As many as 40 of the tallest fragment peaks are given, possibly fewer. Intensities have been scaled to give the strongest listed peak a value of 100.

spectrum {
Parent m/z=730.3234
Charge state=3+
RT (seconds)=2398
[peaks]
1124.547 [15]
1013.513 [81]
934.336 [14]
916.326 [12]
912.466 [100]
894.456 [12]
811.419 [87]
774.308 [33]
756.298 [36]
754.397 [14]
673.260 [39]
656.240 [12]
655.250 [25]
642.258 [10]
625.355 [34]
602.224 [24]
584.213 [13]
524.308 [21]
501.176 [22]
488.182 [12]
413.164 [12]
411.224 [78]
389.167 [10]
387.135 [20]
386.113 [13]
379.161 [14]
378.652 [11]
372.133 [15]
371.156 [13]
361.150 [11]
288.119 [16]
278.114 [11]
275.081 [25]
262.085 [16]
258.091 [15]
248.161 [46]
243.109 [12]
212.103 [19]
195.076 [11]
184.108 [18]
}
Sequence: NPC[+57.0215]ETATC[+57.0215]NQTTGETIYTK (90%); PNC[+57.0215]ETATC[+57.0215]NQTTGETIYTK (10%)
The peaks leave doubt about the order of one residue pair.
Modifications: carbamidomethylation on C3 and carbamidomethylation on C8; Chemical formula: C88H141N25O36S2; Precursor error: +3.3 ppm; Matched intensity: 91%; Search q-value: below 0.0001; Order not fixed by the main ion series: N1-P2, N9-Q10, T18-K19
Peak assignments under the best match: 184.108 is a(2) | 195.076 is b(2)-17 | 212.103 is b(2) | 243.109 is NQ internal | 248.161 is y(2) | 258.091 is PC[+57.0215] internal | 262.085 is TC[+57.0215] internal | 275.081 is C[+57.0215]N internal | 288.119 is TGE internal | 372.133 is b(3) | 387.135 is PC[+57.0215]E internal | 389.167 is TTGE internal | 411.224 is y(3) | 488.182 is PC[+57.0215]ET internal | 501.176 is b(4) | 524.308 is y(4) | 584.213 is b(5)-18 | 602.224 is b(5) | 625.355 is y(5) | 655.250 is b(6)-18 | 656.240 is b(6)-17 | 673.260 is b(6) | 754.397 is y(6) | 756.298 is b(7)-18 | 774.308 is b(7) | 811.419 is y(7) | 894.456 is y(8)-18 | 912.466 is y(8) | 916.326 is b(8)-18 | 934.336 is b(8) | 1013.513 is y(9) | 1124.547 is y(10)-17

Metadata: Organism: Entamoeba histolytica HM-1:IMSS. Recorded for this sample: strain: HM-1:IMSS; material: trophozoites; genotype: HA-EhRacM overexpression; treatment: DSP crosslinking; medium: BIS medium; extract: anti-HA co-immunoprecipitation eluate. Protein cleavage by trypsin. The experiment used Orbitrap Fusion Lumos as its mass spectrometer.